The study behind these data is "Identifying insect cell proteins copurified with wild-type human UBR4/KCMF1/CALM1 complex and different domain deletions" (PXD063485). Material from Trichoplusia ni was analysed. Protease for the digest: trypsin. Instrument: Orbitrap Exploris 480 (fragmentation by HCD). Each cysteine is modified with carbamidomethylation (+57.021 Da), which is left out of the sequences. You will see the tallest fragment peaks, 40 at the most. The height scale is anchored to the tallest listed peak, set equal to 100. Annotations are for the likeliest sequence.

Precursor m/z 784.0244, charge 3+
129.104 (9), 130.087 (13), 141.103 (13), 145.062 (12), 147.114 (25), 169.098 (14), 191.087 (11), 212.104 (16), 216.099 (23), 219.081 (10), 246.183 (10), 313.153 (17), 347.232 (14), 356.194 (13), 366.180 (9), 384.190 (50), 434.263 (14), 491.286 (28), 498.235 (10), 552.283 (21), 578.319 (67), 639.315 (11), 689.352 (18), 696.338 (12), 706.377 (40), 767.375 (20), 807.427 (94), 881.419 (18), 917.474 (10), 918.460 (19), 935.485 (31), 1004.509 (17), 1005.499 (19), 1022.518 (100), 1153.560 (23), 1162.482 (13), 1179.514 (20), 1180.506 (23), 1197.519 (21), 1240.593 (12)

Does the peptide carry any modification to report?
No, there is none to report.

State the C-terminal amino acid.
K, lysine.

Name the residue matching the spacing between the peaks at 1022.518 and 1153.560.
With a residue mass of 131.040, methionine (M) matches the gap of 131.042.

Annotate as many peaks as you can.
129.104 is y1-18, 130.087 is y1-17, 141.103 is a2, 145.062 is internal SG, 147.114 is y1, 169.098 is b2, 191.087 is internal SM-28, 212.104 is internal PN, 216.099 is internal NT, 219.081 is internal SM, 246.183 is y2, 313.153 is internal PNT, 347.232 is y3, 356.194 is a4, 366.180 is b4-18, 384.190 is b4, 434.263 is y4, 491.286 is y5, 498.235 is internal PASGAN, 552.283 is b6, 578.319 is y6, 639.315 is b7, 689.352 is y7-17, 696.338 is b8, 706.377 is y7, 767.375 is b9, 807.427 is y8, 881.419 is b10, 917.474 is y9-18, 918.460 is y9-17, 935.485 is y9, 1004.509 is y10-18, 1005.499 is y10-17, 1022.518 is y10, 1153.560 is y11, 1179.514 is b14-18, 1197.519 is b14, 1240.593 is y12

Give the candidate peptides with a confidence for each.
APNTPASGANGDGSMSQTQSGSTVK
How sure: 99%

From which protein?
Protease 1 (P15636, Achromobacter lyticus), residues 287 to 311.